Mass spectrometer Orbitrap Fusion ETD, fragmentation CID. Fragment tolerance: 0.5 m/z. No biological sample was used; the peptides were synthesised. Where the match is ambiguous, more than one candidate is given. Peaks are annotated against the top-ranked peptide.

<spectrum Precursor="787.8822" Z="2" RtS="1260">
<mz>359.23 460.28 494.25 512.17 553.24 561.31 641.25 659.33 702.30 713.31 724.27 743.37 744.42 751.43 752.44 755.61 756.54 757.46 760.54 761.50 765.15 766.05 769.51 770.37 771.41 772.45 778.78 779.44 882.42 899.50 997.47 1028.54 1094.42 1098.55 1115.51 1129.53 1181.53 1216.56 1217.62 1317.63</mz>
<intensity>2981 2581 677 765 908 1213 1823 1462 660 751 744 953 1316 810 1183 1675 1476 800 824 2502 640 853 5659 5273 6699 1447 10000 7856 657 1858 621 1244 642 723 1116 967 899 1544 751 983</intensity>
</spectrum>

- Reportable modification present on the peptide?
  None.

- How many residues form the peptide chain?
  Number of residues: 14.

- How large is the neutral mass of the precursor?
  The neutral mass is 1573.750 Da, from (m/z − 1.00728) × 2.

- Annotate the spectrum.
  460.28: y4+, 561.31: y5+ +T, 771.41: y7+ +PL, 899.50: y8+ +Q, 1028.54: y9+ +E, 1129.53: y10+ +T, 1317.63: y12+ +TS, 1115.51: b10+, 882.42: y8-NH3+, 997.47: b9-NH3+, 1098.55: b10-NH3+, 359.23: y3+ or b3+, 659.33: b6-NH3+ or y12++, 1216.56: y11+ or b11+, 778.78: p-H2O++, 772.45: y7+ isotope

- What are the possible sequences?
  QETSTEQPLTTPDK (prob. 99%)

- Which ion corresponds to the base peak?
  m/z 778.78 is assigned as p-H2O++, that is, the whole peptide after loss of water.

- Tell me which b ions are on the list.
  b10.